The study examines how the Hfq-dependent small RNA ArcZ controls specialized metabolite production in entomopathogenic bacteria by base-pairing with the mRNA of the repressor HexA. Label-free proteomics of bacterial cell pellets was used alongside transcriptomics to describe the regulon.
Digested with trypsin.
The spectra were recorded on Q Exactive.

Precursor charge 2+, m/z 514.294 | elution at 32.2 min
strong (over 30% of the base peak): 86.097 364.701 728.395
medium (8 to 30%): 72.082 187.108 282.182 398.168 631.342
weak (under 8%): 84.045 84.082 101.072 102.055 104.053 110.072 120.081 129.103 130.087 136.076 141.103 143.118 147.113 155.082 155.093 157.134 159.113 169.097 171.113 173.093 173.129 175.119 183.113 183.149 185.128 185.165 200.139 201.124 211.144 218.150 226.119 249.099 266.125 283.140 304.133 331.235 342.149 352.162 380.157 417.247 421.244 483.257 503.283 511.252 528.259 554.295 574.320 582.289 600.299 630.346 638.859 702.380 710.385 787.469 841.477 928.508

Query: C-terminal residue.
Lysine (K).

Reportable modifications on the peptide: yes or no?
None to report.

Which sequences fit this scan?
  VSLPGAGDIAK | firm, 99%

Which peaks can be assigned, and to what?
72.082,Imm-V
84.082,Imm-K-NH3
86.097,Imm-L/I
129.103,y1-H2O
130.087,y1-NH3
147.113,y1
155.082,int(PG)
157.134,int(IA-CO)
159.113,a2
169.097,b2-H2O
183.149,int(LP-CO)
185.128,int(IA)
187.108,b2
200.139,y2-H2O
201.124,y2-NH3
211.144,int(LP)
218.150,y2
226.119,int(PGA)
282.182,b3-H2O
283.140,int(PGAG)
331.235,y3
364.701,y8^2
398.168,int(PGAGD)
421.244,y9^2
503.283,y5
511.252,int(PGAGDI)
574.320,y6
631.342,y7
710.385,y8-H2O
728.395,y8
841.477,y9
928.508,y10

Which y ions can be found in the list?
y1, y2, y3, y5, y6, y7, y8, y9 and y10.

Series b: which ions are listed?
b2.